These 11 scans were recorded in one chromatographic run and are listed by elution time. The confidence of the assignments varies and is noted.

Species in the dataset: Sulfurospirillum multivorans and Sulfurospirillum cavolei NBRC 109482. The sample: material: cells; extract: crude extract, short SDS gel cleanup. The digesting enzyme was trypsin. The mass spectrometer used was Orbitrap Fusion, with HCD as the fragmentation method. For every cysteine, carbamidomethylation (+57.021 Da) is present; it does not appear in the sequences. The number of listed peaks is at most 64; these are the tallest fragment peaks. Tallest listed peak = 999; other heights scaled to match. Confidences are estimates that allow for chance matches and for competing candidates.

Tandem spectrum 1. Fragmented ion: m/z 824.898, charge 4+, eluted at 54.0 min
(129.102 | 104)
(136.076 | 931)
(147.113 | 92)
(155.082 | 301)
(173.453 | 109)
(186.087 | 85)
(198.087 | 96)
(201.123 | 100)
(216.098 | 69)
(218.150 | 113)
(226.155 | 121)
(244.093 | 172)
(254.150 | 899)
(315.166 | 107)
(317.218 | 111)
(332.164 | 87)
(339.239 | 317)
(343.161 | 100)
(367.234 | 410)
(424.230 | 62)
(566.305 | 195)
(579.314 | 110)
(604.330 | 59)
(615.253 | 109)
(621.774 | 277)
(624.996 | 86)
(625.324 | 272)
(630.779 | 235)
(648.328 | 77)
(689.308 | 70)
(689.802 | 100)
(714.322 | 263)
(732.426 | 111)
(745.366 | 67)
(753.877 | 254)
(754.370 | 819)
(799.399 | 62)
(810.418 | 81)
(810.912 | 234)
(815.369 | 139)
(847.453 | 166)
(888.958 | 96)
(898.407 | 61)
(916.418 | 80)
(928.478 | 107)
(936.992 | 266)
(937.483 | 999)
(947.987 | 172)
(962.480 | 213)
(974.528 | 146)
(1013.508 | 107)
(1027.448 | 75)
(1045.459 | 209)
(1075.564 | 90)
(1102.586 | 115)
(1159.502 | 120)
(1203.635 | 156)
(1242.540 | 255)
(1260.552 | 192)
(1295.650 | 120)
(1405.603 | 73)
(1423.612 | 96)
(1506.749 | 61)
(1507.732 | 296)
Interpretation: ANYEHVTTENTYPGVLPNGYLN[+0.9840]DKATDVAK at M+1, 90%
Calculated mass: 3294.5681 Da | Species: Sulfurospirillum multivorans | Order taken from the database: A1-N2, Y3-H5, P13-V15, P17-N18, G19-Y20, A25-D27
Identified fragments:
- y1-H2O, 129.10
- immonium Y, 136.08
- y1, 147.11
- PG internal, 155.08
- b2, 186.09
- NT-H2O internal, 198.09
- y2-NH3, 201.12
- NT internal, 216.10
- y2, 218.15
- EN internal, 244.09
- PGV internal, 254.15
- DKA internal, 315.17
- y3, 317.22
- PGVL internal, 367.23
- y8^2, 424.23
- y6, 604.33
- b5, 615.25
- b11-H2O^2, 621.77
- y18^3, 625.00
- b11^2, 630.78
- y12^2, 648.33
- b6, 714.32
- y7, 732.43
- y14-NH3^2, 745.37
- y14^2, 753.88
- y15^2, 810.42
- y15^2+i, 810.91
- b7, 815.37
- y8, 847.45
- b8-H2O, 898.41
- b8, 916.42
- y18-NH3^2, 928.48
- y18^2, 936.99
- y9, 962.48
- b9-H2O, 1027.45
- b9, 1045.46
- y10, 1075.56
- b10, 1159.50
- b11-H2O, 1242.54
- b11, 1260.55
- y12, 1295.65
- b12-H2O, 1405.60
- b12, 1423.61
- y14, 1506.75

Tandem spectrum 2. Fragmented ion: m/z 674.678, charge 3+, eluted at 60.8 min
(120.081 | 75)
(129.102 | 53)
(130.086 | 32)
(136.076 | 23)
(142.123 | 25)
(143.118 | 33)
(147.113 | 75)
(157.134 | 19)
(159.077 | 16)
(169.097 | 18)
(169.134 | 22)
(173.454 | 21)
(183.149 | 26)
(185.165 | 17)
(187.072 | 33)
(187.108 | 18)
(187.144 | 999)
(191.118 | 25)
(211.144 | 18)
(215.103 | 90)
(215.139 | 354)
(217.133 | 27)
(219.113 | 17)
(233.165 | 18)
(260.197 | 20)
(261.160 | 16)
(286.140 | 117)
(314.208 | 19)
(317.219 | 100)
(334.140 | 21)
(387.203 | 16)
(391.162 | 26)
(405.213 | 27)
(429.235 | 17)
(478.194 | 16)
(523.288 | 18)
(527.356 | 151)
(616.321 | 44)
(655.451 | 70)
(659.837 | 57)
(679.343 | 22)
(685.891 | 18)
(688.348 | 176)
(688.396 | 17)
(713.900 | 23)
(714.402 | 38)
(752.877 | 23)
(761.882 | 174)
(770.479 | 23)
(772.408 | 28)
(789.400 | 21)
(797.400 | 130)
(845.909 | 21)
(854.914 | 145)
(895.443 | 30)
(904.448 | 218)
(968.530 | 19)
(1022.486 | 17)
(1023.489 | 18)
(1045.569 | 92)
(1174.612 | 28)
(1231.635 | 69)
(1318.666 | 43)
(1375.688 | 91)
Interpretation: TIVDAFGSGEGW[+31.9898]DKPIGLK, 90%
Calculated mass: 2021.0106 Da | Species: Sulfurospirillum multivorans | Order taken from the database: T1-I2, G11-W12, P15-I16
Identified fragments:
- immonium F, 120.08
- y1-H2O, 129.10
- y1-NH3, 130.09
- y1, 147.11
- DA-CO internal, 159.08
- PI-CO internal, 183.15
- DA internal, 187.07
- VD-CO internal, 187.11
- a2, 187.14
- AF-CO internal, 191.12
- PI internal, 211.14
- VD internal, 215.10
- b2, 215.14
- AF internal, 219.11
- y2, 260.20
- VDA internal, 286.14
- b3, 314.21
- y3, 317.22
- DAF internal, 334.14
- DAFG internal, 391.16
- b4, 429.24
- y9^2, 523.29
- y5, 527.36
- y11^2, 616.32
- y6, 655.45
- y12^2, 659.84
- y13-H2O^2, 679.34
- y13^2, 688.35
- y14-H2O^2, 752.88
- y14^2, 761.88
- y7, 770.48
- y15^2, 797.40
- y16-H2O^2, 845.91
- y16^2, 854.91
- y17-H2O^2, 895.44
- y17^2, 904.45
- y9, 1045.57
- y10, 1174.61
- y11, 1231.64
- y12, 1318.67
- y13, 1375.69

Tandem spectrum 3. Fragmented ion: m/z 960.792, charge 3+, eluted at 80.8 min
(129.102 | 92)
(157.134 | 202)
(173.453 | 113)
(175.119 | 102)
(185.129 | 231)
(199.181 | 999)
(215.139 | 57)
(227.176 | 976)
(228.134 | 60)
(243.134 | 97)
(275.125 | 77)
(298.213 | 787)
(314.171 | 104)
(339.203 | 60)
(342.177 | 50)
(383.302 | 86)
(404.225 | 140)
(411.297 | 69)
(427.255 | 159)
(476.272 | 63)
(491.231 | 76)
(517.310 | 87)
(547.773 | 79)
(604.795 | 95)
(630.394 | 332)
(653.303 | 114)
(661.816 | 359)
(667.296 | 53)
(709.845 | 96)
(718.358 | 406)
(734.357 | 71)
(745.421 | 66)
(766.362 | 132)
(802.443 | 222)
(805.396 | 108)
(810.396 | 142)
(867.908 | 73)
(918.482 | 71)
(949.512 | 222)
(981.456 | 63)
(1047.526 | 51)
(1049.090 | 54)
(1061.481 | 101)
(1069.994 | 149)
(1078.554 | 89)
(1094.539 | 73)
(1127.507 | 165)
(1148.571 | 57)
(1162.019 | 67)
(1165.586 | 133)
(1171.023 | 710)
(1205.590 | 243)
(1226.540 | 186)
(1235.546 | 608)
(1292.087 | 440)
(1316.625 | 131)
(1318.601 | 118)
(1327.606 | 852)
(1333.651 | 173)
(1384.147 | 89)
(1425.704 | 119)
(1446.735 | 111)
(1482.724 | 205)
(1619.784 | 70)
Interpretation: ILALESDW[+31.9898]SVDHGPYSEFGDLLTQR, 85%
Calculated mass: 2879.3614 Da | Species: Sulfurospirillum multivorans | Order taken from the database: W8-V10, P14-Y15, T23-Q24
Identified fragments:
- LA-CO internal, 157.13
- y1, 175.12
- LA internal, 185.13
- a2, 199.18
- LT internal, 215.14
- b2, 227.18
- LE internal, 243.13
- b3, 298.21
- ALE internal, 314.17
- a4, 383.30
- y3, 404.23
- b4, 411.30
- LALE internal, 427.26
- y4, 517.31
- y5, 630.39
- y6, 745.42
- y7, 802.44
- y14^2, 810.40
- y15^2, 867.91
- y8, 949.51
- y18-NH3^2, 1061.48
- y18^2, 1069.99
- y9, 1078.55
- y19^2, 1127.51
- y20-H2O^2, 1162.02
- y10, 1165.59
- y20^2, 1171.02
- y21-H2O^2, 1226.54
- y21^2, 1235.55
- y22^2, 1292.09
- y23-H2O^2, 1318.60
- y23^2, 1327.61
- y24^2, 1384.15
- y12, 1425.70
- y13, 1482.72
- y14, 1619.78

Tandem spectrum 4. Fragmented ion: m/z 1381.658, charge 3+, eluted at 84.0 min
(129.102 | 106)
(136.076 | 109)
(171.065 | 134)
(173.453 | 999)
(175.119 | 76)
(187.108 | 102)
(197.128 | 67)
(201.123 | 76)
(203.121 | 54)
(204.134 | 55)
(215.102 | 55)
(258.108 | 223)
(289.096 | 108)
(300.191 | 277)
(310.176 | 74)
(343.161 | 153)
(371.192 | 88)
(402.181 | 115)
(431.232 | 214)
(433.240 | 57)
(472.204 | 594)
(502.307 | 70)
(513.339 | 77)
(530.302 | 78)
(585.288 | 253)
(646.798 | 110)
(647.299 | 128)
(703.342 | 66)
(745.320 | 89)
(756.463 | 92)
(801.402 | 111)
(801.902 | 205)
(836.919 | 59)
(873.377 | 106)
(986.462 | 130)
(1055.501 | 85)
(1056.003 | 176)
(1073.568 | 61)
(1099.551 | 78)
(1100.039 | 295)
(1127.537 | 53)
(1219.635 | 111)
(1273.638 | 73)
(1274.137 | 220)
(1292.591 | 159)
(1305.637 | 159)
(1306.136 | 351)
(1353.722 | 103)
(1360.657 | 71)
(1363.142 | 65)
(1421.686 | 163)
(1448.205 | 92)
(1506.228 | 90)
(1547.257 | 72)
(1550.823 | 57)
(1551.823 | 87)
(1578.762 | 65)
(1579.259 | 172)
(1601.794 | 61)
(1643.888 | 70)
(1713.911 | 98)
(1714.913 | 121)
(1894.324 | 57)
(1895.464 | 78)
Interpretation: DVQEICQIFNGIDPADEGPKGWAPVLPM[+15.9949]QHYSMGGIR at M+1, 40%; DVQEICQIFNGIDPADEGPKGWAPVLPMQHYSM[+15.9949]GGIR at M+1, 30%; DVQEICQIFN[+0.9840]GIDPADEGPKGWAPVLPMQHYSM[+15.9949]GGIR, 10%; DVQEICQIFNGIDPADEGPKGWAPVLPMQH[+15.9949]YSMGGIR at M+1, 10%
Species: Sulfurospirillum multivorans
Identified fragments, assuming the first:
- immonium Y, 136.08
- y1, 175.12
- a2, 187.11
- b2, 215.10
- b3, 343.16
- QEI internal, 371.19
- ICQ internal, 402.18
- b4, 472.20
- b5, 585.29
- y11^2, 646.80
- y11^2+i, 647.30
- y12^2, 703.34
- b6, 745.32
- y14^2, 801.40
- y14^2+i, 801.90
- y15^2, 836.92
- b7, 873.38
- b8, 986.46
- y20^2, 1099.55
- y24-CH4SO^2, 1273.64
- y24-CH4SO^2+i, 1274.14
- y11, 1292.59
- y24^2, 1305.64
- y24^2+i, 1306.14
- y25^2, 1363.14
- y27^2, 1448.21
- y29^2, 1578.76
- y29^2+i, 1579.26
- y14, 1601.79

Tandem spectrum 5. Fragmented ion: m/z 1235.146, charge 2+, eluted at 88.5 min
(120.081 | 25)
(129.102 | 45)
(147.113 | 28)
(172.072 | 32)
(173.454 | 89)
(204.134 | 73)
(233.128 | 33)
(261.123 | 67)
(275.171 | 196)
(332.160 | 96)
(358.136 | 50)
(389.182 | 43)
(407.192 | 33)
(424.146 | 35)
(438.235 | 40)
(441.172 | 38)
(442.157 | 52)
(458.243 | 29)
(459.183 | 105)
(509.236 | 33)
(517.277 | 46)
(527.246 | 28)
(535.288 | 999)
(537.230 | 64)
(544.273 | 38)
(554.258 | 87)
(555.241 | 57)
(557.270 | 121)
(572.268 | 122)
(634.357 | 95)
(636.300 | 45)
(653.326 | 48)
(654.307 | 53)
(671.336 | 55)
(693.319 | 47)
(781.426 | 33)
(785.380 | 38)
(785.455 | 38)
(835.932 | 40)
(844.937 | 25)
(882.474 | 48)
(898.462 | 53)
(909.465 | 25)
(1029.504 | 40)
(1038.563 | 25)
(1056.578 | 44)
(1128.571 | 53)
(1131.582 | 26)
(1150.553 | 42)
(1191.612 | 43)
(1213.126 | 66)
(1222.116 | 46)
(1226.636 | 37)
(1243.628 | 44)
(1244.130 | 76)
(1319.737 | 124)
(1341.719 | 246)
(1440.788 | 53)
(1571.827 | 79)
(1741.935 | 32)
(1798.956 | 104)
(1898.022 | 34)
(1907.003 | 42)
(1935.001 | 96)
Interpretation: not identified

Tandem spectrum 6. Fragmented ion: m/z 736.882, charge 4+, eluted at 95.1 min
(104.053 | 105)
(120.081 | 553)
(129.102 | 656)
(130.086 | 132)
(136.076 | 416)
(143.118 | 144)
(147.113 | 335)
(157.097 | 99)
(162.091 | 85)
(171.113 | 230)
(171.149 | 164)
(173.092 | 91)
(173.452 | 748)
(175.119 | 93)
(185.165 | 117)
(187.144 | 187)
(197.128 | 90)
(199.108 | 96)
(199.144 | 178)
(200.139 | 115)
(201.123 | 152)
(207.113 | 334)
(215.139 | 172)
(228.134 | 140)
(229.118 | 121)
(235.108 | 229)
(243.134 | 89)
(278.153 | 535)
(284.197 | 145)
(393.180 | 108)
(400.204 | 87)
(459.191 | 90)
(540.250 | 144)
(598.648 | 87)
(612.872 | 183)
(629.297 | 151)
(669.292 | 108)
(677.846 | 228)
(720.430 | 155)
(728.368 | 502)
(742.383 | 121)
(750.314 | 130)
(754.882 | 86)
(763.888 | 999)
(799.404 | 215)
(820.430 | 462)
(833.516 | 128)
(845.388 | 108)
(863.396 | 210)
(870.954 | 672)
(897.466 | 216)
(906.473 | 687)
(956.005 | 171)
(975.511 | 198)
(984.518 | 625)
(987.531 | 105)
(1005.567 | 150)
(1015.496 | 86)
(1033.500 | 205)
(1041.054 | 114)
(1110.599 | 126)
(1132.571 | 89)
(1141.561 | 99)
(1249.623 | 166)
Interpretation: FSPTMEGLLGVATLATGRPVYLEFDMK at M+1, 99%
Calculated mass: 2942.4922 Da | Species: Sulfurospirillum multivorans | Order taken from the database: F1-S2, P3-G7, G17-R18, P19-L22
Identified fragments:
- immonium M, 104.05
- immonium F, 120.08
- y1-H2O, 129.10
- y1-NH3, 130.09
- immonium Y, 136.08
- GL-CO internal, 143.12
- y1, 147.11
- GV internal, 157.10
- GL internal, 171.11
- AT internal, 173.09
- TL-CO internal, 187.14
- PV internal, 197.13
- PT internal, 199.11
- a2, 207.11
- TL internal, 215.14
- GVA internal, 228.13
- b2, 235.11
- LE internal, 243.13
- y2, 278.15
- GLL internal, 284.20
- y3, 393.18
- PTME internal, 459.19
- y4, 540.25
- PTMEGL internal, 629.30
- y5, 669.29
- y11^2, 677.85
- y12^2, 728.37
- b7, 750.31
- y13-H2O^2, 754.88
- y13^2, 763.89
- y14^2, 820.43
- b8-H2O, 845.39
- b8, 863.40
- y15^2, 870.95
- y16-H2O^2, 897.47
- y16^2, 906.47
- y17^2, 956.01
- y18-H2O^2, 975.51
- y18^2, 984.52
- b10-H2O, 1015.50
- b10, 1033.50
- y19^2, 1041.05
- b11, 1132.57
- y9, 1141.56

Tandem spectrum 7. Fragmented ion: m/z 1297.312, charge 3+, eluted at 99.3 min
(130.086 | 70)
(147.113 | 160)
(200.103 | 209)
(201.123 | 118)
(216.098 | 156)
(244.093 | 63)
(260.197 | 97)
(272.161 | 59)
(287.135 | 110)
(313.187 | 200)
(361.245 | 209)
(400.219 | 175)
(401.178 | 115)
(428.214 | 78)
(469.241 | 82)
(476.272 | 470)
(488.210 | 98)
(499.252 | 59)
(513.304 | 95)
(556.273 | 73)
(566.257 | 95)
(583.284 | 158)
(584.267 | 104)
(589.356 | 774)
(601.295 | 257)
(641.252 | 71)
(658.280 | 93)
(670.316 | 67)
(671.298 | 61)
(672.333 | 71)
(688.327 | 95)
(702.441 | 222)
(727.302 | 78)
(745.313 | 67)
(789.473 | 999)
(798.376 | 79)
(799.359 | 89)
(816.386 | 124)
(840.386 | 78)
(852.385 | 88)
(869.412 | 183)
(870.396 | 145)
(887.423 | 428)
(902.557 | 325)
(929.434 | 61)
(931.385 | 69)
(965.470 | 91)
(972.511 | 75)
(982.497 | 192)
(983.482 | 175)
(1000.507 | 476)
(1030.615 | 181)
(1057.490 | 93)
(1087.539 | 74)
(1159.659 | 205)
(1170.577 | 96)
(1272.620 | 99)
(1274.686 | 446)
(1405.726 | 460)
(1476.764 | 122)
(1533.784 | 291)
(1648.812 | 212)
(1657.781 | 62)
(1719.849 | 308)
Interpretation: SQANSLSQAISNANDGVSIAQIADGAMDEQISILDTIK at M+1, 98%
Calculated mass: 3887.9059 Da | Species: Sulfurospirillum multivorans | Order taken from the database: S1-Q2, N12-A13, N14-V17, S18-I22
Identified fragments:
- y1-NH3, 130.09
- y1, 147.11
- QA internal, 200.10
- SL internal, 201.12
- b2, 216.10
- ADG internal, 244.09
- y2, 260.20
- AIS internal, 272.16
- b3, 287.14
- QAI internal, 313.19
- y3, 361.25
- LSQA internal, 400.22
- b4, 401.18
- QIAD internal, 428.21
- y4, 476.27
- b5, 488.21
- b6-H2O, 583.28
- b6-NH3, 584.27
- y5, 589.36
- b6, 601.30
- b7-H2O, 670.32
- b7-NH3, 671.30
- b7, 688.33
- y6, 702.44
- y7, 789.47
- b8-H2O, 798.38
- b8-NH3, 799.36
- b8, 816.39
- b9-H2O, 869.41
- b9-NH3, 870.40
- b9, 887.42
- y8, 902.56
- a10, 972.51
- b10-H2O, 982.50
- b10-NH3, 983.48
- b10, 1000.51
- y9, 1030.62
- b11, 1087.54
- y10, 1159.66
- b13, 1272.62
- y11, 1274.69
- y12, 1405.73
- y13, 1476.76
- y14, 1533.78
- y15, 1648.81
- b17, 1657.78
- y16, 1719.85

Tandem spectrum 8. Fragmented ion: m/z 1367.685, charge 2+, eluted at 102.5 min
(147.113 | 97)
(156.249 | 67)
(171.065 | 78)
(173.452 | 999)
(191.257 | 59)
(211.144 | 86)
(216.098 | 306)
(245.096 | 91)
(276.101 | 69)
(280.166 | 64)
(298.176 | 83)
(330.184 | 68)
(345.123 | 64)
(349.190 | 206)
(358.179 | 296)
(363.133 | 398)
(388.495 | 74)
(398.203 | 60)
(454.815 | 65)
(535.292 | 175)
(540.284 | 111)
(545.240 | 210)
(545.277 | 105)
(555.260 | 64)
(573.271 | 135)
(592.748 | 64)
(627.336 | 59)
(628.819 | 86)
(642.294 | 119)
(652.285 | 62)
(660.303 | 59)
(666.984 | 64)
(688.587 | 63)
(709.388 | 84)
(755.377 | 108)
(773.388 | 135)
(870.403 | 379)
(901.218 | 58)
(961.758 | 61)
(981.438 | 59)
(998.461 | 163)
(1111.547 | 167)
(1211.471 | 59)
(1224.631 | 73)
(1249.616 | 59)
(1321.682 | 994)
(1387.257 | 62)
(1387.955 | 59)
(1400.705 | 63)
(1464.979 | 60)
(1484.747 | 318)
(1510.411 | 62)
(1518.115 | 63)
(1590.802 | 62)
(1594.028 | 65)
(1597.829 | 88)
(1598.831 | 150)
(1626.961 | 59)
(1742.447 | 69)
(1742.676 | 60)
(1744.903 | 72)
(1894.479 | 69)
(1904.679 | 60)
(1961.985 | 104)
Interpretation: SQM[+15.9949]PISISEFLYPLLQGYDSVAMK at M+1, 99%
Calculated mass: 2732.3441 Da | Species: Sulfurospirillum multivorans | Order taken from the database: S1-Q2, P4-I5, S8-E9, G17-D19, S20-V21, A22-M23
Identified fragments:
- y1, 147.11
- PI internal, 211.14
- b2, 216.10
- M[+15.9949]P internal, 245.10
- QM[+15.9949] internal, 276.10
- PIS-H2O internal, 280.17
- PIS internal, 298.18
- b3-H2O, 345.12
- y3, 349.19
- M[+15.9949]PI internal, 358.18
- b3, 363.13
- y5, 535.29
- a5, 545.28
- b5-H2O, 555.26
- b5, 573.27
- PISISE internal, 627.34
- b6-H2O, 642.29
- b6, 660.30
- b7-CH4SO, 709.39
- b7-H2O, 755.38
- b7, 773.39
- y8, 870.40
- y9-NH3, 981.44
- y9, 998.46
- y10, 1111.55
- y11, 1224.63
- b11, 1249.62
- y12, 1321.68
- y13, 1484.75
- y14, 1597.83
- y14+i, 1598.83
- y15, 1744.90

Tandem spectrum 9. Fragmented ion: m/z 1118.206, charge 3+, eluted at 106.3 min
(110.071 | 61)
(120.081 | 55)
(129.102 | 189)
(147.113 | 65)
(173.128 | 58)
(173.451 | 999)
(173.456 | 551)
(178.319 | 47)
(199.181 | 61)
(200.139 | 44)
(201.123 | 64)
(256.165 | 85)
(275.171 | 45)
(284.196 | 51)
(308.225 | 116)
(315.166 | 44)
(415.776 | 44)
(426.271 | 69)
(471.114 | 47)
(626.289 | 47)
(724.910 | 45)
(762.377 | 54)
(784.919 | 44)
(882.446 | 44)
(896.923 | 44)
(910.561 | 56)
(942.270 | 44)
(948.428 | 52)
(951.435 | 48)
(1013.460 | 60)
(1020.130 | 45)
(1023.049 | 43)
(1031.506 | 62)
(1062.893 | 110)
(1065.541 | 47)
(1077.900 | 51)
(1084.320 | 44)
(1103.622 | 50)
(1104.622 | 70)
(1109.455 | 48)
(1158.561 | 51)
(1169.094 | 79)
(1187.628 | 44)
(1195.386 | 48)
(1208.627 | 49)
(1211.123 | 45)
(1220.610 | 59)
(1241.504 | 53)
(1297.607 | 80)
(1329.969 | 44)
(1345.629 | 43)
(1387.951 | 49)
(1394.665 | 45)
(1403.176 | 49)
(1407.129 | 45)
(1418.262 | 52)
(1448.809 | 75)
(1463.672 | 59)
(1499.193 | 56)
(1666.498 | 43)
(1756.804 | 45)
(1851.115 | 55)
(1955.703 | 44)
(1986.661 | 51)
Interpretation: AAIVALSDEAFVDASVKENFEQMSAYEAFAK at M+1, 60%
Identified fragments:
- immonium F, 120.08
- y1-H2O, 129.10
- y1, 147.11
- y2-H2O, 200.14
- y2-NH3, 201.12
- b3, 256.17
- b5, 426.27
- b12, 1187.63
- y25^2, 1407.13
- y26^2, 1463.67
- y27^2, 1499.19

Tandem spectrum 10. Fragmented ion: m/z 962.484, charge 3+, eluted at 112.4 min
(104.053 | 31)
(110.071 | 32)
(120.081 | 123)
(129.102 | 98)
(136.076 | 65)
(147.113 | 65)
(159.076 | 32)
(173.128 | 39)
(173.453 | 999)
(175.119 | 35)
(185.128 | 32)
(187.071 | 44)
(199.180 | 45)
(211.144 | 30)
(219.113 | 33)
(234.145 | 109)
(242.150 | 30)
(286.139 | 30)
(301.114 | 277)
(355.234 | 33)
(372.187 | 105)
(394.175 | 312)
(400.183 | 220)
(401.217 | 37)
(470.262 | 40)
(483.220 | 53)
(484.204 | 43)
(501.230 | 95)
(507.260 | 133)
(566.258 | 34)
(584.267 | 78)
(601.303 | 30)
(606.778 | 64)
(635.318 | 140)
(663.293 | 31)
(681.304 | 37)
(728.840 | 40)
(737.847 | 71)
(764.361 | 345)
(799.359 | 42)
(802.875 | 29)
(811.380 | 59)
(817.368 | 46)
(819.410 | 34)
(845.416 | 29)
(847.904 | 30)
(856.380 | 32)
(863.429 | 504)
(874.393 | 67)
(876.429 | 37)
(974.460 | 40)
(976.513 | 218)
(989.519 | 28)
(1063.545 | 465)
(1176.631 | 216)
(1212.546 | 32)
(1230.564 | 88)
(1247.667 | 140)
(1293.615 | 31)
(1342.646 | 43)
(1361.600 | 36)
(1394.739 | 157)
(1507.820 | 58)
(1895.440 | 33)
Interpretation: DANVTTSQGPSTAM[+15.9949]LFALSLVEQLCSK at M+1, 90%
Calculated mass: 2883.3994 Da | Species: Sulfurospirillum multivorans | Order taken from the database: D1-A2, T6-Q8, P10-A13
Identified fragments:
- immonium M, 104.05
- immonium F, 120.08
- y1-H2O, 129.10
- y1, 147.11
- a2, 159.08
- AL internal, 185.13
- b2, 187.07
- FA internal, 219.11
- y2, 234.15
- QL internal, 242.15
- PST internal, 286.14
- b3, 301.11
- a4, 372.19
- y3, 394.18
- b4, 400.18
- LVEQ internal, 470.26
- b5-H2O, 483.22
- b5-NH3, 484.20
- b5, 501.23
- y4, 507.26
- b6-H2O, 584.27
- y5, 635.32
- y6, 764.36
- b8-H2O, 799.36
- b8, 817.37
- y14-NH3^2, 819.41
- y7-H2O, 845.42
- b9-H2O, 856.38
- y7, 863.43
- b9, 874.39
- y8, 976.51
- y9, 1063.55
- y10, 1176.63
- b13-H2O, 1212.55
- b13, 1230.56
- y11, 1247.67
- y12, 1394.74
- y13, 1507.82

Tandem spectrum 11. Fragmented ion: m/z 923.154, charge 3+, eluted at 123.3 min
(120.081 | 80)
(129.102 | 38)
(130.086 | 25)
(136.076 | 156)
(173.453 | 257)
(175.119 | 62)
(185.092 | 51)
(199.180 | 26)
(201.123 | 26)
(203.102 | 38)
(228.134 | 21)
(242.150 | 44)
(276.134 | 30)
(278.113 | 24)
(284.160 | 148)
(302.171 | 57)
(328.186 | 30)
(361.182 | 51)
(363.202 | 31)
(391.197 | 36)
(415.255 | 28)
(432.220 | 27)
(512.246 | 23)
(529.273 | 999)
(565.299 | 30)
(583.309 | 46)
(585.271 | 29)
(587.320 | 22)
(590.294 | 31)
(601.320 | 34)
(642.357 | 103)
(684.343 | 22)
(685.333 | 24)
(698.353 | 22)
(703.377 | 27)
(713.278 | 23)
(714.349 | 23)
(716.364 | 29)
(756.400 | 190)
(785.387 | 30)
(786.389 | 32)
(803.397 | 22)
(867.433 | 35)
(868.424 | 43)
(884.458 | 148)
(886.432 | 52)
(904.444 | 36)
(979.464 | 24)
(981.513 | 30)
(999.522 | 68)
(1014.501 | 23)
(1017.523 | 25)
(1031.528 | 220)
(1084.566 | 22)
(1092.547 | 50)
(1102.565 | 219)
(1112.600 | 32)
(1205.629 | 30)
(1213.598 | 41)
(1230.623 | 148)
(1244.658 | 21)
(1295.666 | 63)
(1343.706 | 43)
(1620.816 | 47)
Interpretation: TTVLDAM[+15.9949]ATLLGGYLQAFQNIPAGER at M+1, 90%
Calculated mass: 2765.4058 Da | Species: Sulfurospirillum multivorans | Order taken from the database: D5-A6, M7-L11, G12-Y14, G24-E25
Identified fragments:
- immonium F, 120.08
- immonium Y, 136.08
- y1, 175.12
- b2-H2O, 185.09
- TV internal, 201.12
- b2, 203.10
- NI internal, 228.13
- LQ internal, 242.15
- FQ internal, 276.13
- GGY internal, 278.11
- b3-H2O, 284.16
- b3, 302.17
- VLD internal, 328.19
- y3, 361.18
- LGGY internal, 391.20
- b4, 415.26
- y4, 432.22
- y5-NH3, 512.25
- y5, 529.27
- b6-H2O, 583.31
- b6, 601.32
- y6, 642.36
- y7, 756.40
- y8-NH3, 867.43
- y8, 884.46
- y9-NH3, 1014.50
- y9, 1031.53
- y10, 1102.57
- y11-NH3, 1213.60
- y11, 1230.62
- y12, 1343.71
- y15, 1620.82